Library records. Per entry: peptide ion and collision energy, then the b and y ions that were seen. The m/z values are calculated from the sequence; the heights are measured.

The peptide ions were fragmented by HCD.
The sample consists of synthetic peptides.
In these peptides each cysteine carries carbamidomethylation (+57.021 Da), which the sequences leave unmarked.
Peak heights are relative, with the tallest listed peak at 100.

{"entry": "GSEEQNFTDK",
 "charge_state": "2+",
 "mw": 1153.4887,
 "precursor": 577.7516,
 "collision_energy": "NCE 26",
 "mzs": [145.061, 147.113, 262.140, 274.103, 363.187, 403.146, 505.725, 510.256, 624.299, 752.357, 881.400, 1010.443],
 "intensities": [50, 34, 38, 34, 72, 20, 22, 54, 77, 95, 100, 44],
 "assignment": ["b_2", "y_1", "y_2", "b_3", "y_3", "b_4", "y_8²⁺", "y_4", "y_5", "y_6", "y_7", "y_8"]}

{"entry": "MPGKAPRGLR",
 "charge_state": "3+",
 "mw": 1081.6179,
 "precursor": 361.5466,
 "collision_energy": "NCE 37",
 "mzs": [175.119, 288.203, 299.693, 335.211, 345.224, 399.259, 427.770, 476.296, 598.378, 669.415, 854.532],
 "intensities": [45, 3, 11, 14, 10, 15, 100, 60, 6, 3, 3],
 "assignment": ["y_1", "y_2", "y_5²⁺", "y_6²⁺", "y_3", "y_7²⁺", "y_8²⁺", "y_9²⁺", "y_5", "y_6", "y_8"]}

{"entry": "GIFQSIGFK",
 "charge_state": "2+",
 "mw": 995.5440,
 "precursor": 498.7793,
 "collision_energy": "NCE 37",
 "mzs": [147.113, 171.113, 294.181, 318.181, 351.203, 464.287, 551.319, 679.377, 826.446],
 "intensities": [38, 29, 23, 7, 95, 27, 100, 34, 86],
 "assignment": ["y_1", "b_2", "y_2", "b_3", "y_3", "y_4", "y_5", "y_6", "y_7"]}

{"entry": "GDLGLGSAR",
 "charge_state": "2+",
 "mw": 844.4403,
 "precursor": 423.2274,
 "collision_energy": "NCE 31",
 "mzs": [173.056, 175.119, 246.156, 252.150, 286.140, 333.188, 337.203, 343.161, 390.210, 456.245, 503.294, 513.267, 560.315, 673.399],
 "intensities": [6, 7, 2, 1, 8, 6, 3, 13, 79, 3, 32, 1, 100, 10],
 "assignment": ["b_2", "y_1", "y_2", "y_5²⁺", "b_3", "y_3", "y_7²⁺", "b_4", "y_4", "b_5", "y_5", "b_6", "y_6", "y_7"]}

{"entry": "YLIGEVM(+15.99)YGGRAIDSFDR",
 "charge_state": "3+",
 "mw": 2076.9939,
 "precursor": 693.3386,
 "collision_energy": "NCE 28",
 "mzs": [175.119, 277.155, 390.239, 524.246, 547.273, 628.805, 639.273, 702.322, 720.371, 751.856, 752.357, 816.378, 823.394, 844.888, 901.431, 957.973],
 "intensities": [8, 56, 2, 16, 8, 6, 3, 9, 4, 14, 16, 10, 1, 100, 98, 6],
 "assignment": ["y_1", "b_2", "b_3", "y_4", "y_10²⁺", "y_11²⁺", "y_5", "y_12²⁺", "b_13²⁺", "y_13²⁺", "y_6", "y_14²⁺", "y_7", "y_15²⁺", "y_16²⁺", "y_17²⁺"]}

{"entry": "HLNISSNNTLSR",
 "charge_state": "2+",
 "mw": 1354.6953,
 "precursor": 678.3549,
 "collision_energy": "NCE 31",
 "mzs": [175.119, 251.150, 262.151, 365.193, 375.235, 476.283, 478.277, 491.241, 496.262, 565.309, 590.326, 652.341, 704.369, 791.401, 878.433, 880.427, 981.475, 991.517, 1094.559, 1105.560, 1181.591, 1218.644],
 "intensities": [10, 64, 2, 12, 1, 1, 9, 1, 1, 2, 2, 1, 4, 10, 38, 1, 1, 23, 1, 100, 2, 27],
 "assignment": ["y_1", "b_2", "y_2", "b_3", "y_3", "y_4", "b_4", "b_9²⁺", "y_9²⁺", "b_5", "y_5", "b_6", "y_6", "y_7", "y_8", "b_8", "b_9", "y_9", "b_10", "y_10", "b_11", "y_11"]}

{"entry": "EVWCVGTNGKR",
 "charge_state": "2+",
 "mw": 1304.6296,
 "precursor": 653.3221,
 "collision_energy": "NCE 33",
 "mzs": [175.119, 229.118, 360.235, 415.198, 446.227, 474.278, 539.267, 575.228, 575.326, 588.801, 632.347, 731.416, 891.447, 1077.526],
 "intensities": [25, 19, 7, 7, 11, 7, 32, 6, 10, 4, 100, 76, 81, 39],
 "assignment": ["y_1", "b_2", "y_3", "b_3", "y_8²⁺", "y_4", "y_9²⁺", "b_4", "y_5", "y_10²⁺", "y_6", "y_7", "y_8", "y_9"]}

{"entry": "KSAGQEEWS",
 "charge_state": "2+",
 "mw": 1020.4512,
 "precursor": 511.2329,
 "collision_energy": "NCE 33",
 "mzs": [106.050, 216.134, 287.171, 292.129, 344.193, 472.251, 601.294, 730.337, 916.416],
 "intensities": [7, 5, 6, 32, 4, 12, 26, 100, 7],
 "assignment": ["y_1", "b_2", "b_3", "y_2", "b_4", "b_5", "b_6", "b_7", "b_8"]}

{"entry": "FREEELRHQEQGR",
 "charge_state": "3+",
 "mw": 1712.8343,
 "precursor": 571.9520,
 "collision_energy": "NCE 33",
 "mzs": [175.119, 232.140, 304.177, 360.199, 377.683, 455.734, 480.749, 489.242, 512.276, 549.278, 562.262, 576.797, 613.307, 617.300, 641.318, 677.829, 691.305, 705.840, 741.858, 754.359, 770.369, 804.389],
 "intensities": [10, 2, 5, 12, 10, 2, 17, 6, 100, 6, 8, 15, 2, 10, 8, 15, 38, 36, 6, 23, 12, 3],
 "assignment": ["y_1", "y_2", "b_2", "y_3", "y_6²⁺", "y_7²⁺", "b_7²⁺", "y_4", "y_8²⁺", "b_8²⁺", "b_4", "y_9²⁺", "b_9²⁺", "y_5", "y_10²⁺", "b_10²⁺", "b_5", "y_11²⁺", "b_11²⁺", "y_6", "b_12²⁺", "b_6"]}

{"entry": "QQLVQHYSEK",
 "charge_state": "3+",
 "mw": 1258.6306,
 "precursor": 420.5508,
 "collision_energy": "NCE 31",
 "mzs": [147.113, 257.124, 276.155, 332.158, 363.187, 396.188, 445.722, 502.264, 526.251, 663.310, 791.368, 890.437],
 "intensities": [86, 9, 17, 40, 49, 34, 94, 57, 100, 87, 41, 12],
 "assignment": ["y_1", "b_2", "y_2", "y_5²⁺", "y_3", "y_6²⁺", "y_7²⁺", "y_8²⁺", "y_4", "y_5", "y_6", "y_7"]}

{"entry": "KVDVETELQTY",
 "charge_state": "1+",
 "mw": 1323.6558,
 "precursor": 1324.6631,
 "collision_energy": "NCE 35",
 "mzs": [182.081, 343.198, 411.187, 442.266, 571.309, 672.356, 801.399, 914.483, 1042.542, 1143.589],
 "intensities": [11, 48, 6, 32, 49, 33, 100, 87, 50, 20],
 "assignment": ["y_1", "b_3", "y_3", "b_4", "b_5", "b_6", "b_7", "b_8", "b_9", "b_10"]}